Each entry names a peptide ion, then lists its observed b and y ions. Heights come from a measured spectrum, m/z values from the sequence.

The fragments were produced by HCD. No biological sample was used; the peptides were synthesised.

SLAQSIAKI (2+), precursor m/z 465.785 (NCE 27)
(132.102 | 5) y1
(201.123 | 62) b2
(260.197 | 17) y2
(272.160 | 14) b3
(330.208 | 2) y6 2+
(331.234 | 15) y3
(365.727 | 4) y7 2+
(400.219 | 8) b4
(422.269 | 3) y8 2+
(444.318 | 5) y4
(487.251 | 2) b5
(531.350 | 33) y5
(600.335 | 2) b6
(659.409 | 20) y6
(671.372 | 2) b7
(730.446 | 100) y7
(843.530 | 1) y8

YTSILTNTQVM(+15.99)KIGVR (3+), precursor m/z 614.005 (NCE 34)
(175.119 | 39) y1
(265.118 | 52) b2
(274.187 | 3) y2
(331.209 | 59) y3
(352.150 | 6) b3
(360.215 | 4) y6 2+
(409.749 | 4) y7 2+
(444.293 | 30) y4
(473.779 | 3) y8 2+
(524.303 | 24) y9 2+
(572.388 | 20) y5
(581.324 | 40) y10 2+
(631.848 | 97) y11 2+
(688.390 | 100) y12 2+
(719.423 | 31) y6
(744.932 | 14) y13 2+
(788.448 | 46) y14 2+
(818.492 | 33) y7
(838.972 | 14) y15 2+
(946.550 | 24) y8
(1047.598 | 27) y9
(1161.641 | 30) y10
(1262.688 | 27) y11
(1375.773 | 11) y12

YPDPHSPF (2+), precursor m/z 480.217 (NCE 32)
(166.086 | 4) y1
(261.123 | 10) b2
(263.139 | 100) y2
(350.171 | 21) y3
(376.150 | 11) b3
(398.685 | 81) y7 2+
(487.230 | 19) y4
(584.283 | 67) y5
(610.262 | 5) b5
(697.294 | 8) b6
(699.310 | 13) y6
(796.362 | 24) y7

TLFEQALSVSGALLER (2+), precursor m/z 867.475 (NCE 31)
(175.119 | 10) y1
(215.139 | 28) b2
(304.162 | 7) y2
(362.207 | 14) b3
(417.246 | 7) y3
(491.250 | 7) b4
(530.330 | 7) y4
(619.309 | 3) b5
(658.388 | 22) y6
(690.346 | 10) b6
(745.420 | 61) y7
(803.430 | 9) b7
(844.489 | 35) y8
(931.521 | 100) y9
(1044.605 | 75) y10
(1115.642 | 51) y11
(1243.700 | 27) y12
(1372.743 | 22) y13
(1519.812 | 8) y14

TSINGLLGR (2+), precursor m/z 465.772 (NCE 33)
(175.119 | 6) y1
(189.087 | 20) b2
(232.140 | 9) y2
(345.224 | 16) y3
(458.309 | 7) y4
(515.330 | 40) y5
(629.373 | 100) y6
(742.457 | 36) y7
(829.489 | 9) y8

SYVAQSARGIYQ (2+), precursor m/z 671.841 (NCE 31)
(147.076 | 45) y1
(251.103 | 100) b2
(310.140 | 49) y2
(350.171 | 35) b3
(421.208 | 7) b4
(460.733 | 2) b9 2+
(461.741 | 2) y8 2+
(497.259 | 1) y9 2+
(636.346 | 7) y5
(707.383 | 15) y6
(794.416 | 53) y7
(863.437 | 8) b8
(920.458 | 11) b9
(922.474 | 43) y8
(993.511 | 87) y9
(1033.542 | 33) b10
(1092.580 | 30) y10
(1196.606 | 18) b11

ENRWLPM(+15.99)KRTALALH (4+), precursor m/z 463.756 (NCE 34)
(156.077 | 100) y1
(269.161 | 11) y2
(293.640 | 2) b4 2+
(340.198 | 4) y3
(385.222 | 12) y10 3+
(400.194 | 21) b3
(453.282 | 1) y4
(455.285 | 5) y8 2+
(528.803 | 3) y9 2+
(577.329 | 17) y10 2+
(586.273 | 16) b4
(699.357 | 5) b5
(700.367 | 2) b11 2+
(792.427 | 1) b13 2+

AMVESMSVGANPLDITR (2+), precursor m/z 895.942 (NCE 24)
(175.119 | 4) y1
(203.085 | 13) b2
(276.167 | 8) y2
(302.153 | 10) b3
(389.251 | 7) y3
(431.196 | 4) b4
(504.278 | 7) y4
(518.228 | 7) b5
(649.268 | 6) b6
(714.414 | 31) y6
(736.300 | 7) b7
(745.369 | 2) y14 2+
(794.904 | 4) y15 2+
(828.457 | 22) y7
(835.369 | 3) b8
(892.390 | 2) b9
(899.495 | 17) y8
(956.516 | 100) y9
(963.427 | 4) b10
(1055.584 | 27) y10
(1077.470 | 4) b11
(1142.616 | 48) y11
(1273.657 | 17) y12
(1360.689 | 19) y13
(1489.732 | 10) y14
(1588.800 | 2) y15

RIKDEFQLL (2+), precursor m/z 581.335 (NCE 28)
(132.102 | 8) y1
(245.186 | 28) y2
(270.192 | 8) b2
(373.245 | 4) y3
(395.216 | 4) b6 2+
(398.287 | 4) b3
(459.246 | 44) b7 2+
(513.314 | 16) b4
(515.788 | 100) b8 2+
(642.357 | 12) b5
(789.425 | 20) b6
(917.484 | 52) b7
(1030.568 | 4) b8